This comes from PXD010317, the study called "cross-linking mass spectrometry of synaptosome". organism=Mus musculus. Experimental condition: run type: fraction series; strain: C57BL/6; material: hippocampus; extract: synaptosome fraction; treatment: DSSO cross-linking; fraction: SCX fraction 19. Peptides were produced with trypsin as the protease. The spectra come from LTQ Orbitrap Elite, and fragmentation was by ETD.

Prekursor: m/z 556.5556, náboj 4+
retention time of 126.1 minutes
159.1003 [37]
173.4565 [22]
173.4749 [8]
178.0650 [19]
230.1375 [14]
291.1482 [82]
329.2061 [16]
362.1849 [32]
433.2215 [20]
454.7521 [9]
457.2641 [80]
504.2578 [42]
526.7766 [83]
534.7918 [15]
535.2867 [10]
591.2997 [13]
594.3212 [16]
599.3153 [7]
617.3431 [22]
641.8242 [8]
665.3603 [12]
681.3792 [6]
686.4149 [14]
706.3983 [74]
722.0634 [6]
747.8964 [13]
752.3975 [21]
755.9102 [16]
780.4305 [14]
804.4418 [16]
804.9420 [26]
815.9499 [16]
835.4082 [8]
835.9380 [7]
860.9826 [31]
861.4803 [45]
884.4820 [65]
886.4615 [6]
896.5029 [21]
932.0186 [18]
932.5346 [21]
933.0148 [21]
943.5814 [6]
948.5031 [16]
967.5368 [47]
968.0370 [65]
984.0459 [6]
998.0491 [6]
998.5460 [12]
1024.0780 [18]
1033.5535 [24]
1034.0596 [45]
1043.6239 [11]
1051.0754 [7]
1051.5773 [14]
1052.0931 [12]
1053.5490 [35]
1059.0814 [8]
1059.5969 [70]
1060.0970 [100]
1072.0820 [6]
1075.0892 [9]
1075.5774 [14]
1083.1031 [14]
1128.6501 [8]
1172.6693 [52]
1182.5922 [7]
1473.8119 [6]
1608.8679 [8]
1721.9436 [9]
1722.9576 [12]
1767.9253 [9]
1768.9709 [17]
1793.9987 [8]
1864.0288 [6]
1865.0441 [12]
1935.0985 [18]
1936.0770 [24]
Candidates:
* C(+57.02)LAAALIVLTESGRSAHQVAR (99%)
Modifications: carbamidomethylation on C1; Theoretical neutral mass: 2222.1954 Da; Intensity explained: 65%; Bond coverage: 18 of 20; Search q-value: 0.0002; Protein: Isoform M1 of Pyruvate kinase PKM (Pkm, P52480-2); Protein positions: 423-443; Protein's organism: Mus musculus; Stretches of unproven order: V8-L9, S12-G13
Peak labels: {"z_1": 159.1003, "c_1": 178.0650, "z_2": 230.1375, "c_2": 291.1482, "z_3": 329.2061, "c_3": 362.1849, "c_4": 433.2215, "z_8++": 454.7521, "z_4": 457.2641, "c_5": 504.2578, "z_10++": 526.7766, "z_11++": 591.2997, "z_5": 594.3212, "c_6": 617.3431, "z_12++": 641.8242, "z_6": 665.3603, "y_6": 681.3792, "z_14++": 747.8964, "z_7": 752.3975, "c_15++": 780.4305, "z_15++": 804.4418, "z_15++ M+1": 804.9420, "c_16++": 815.9499, "z_16++": 860.9826, "z_16++ M+1": 861.4803, "c_17++": 884.4820, "z_17++": 896.5029, "z_18++": 932.0186, "c_18++": 948.5031, "z_19++": 967.5368, "z_19++ M+1": 968.0370, "c_19++": 998.0491, "c_19++ M+1": 998.5460, "z_20++": 1024.0780, "c_20++": 1033.5535, "c_20++ M+1": 1034.0596, "c_10": 1043.6239, "z_10+H": 1053.5490, "c_11": 1172.6693, "z_11+H": 1182.5922, "z_18+H": 1864.0288, "z_18+H M+1": 1865.0441}